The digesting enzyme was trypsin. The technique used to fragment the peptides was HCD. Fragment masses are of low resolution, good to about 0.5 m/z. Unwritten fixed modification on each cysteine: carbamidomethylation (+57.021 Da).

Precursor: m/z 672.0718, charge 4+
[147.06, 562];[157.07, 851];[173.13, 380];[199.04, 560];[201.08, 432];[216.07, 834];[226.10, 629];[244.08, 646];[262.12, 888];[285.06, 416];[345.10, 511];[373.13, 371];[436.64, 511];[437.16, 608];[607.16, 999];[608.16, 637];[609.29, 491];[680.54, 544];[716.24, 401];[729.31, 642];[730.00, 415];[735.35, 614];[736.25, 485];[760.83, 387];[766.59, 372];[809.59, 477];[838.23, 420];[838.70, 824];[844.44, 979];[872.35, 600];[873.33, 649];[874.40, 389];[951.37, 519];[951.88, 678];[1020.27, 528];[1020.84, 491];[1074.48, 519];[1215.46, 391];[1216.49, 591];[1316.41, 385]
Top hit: [Carbamyl]-LSQEFHSLEDKLDLDHKSEEDK
Match probability: 0.35
Lower-ranked matches: something unlisted (0.65)
Observed mass: 2684.258 Da
Matched peaks: 607.16 [y5], 262.12 [y2], 157.07 [b1], 216.07 [a2], 244.08 [b2], 729.31 [y12++ or y18+++], 226.10 [b2-H2O], 735.35 [y6], 872.35 [y7 or b7], 147.06 [y1], 951.37 [y16++], 436.64 [b7++ or y7++], 1215.46 [y10]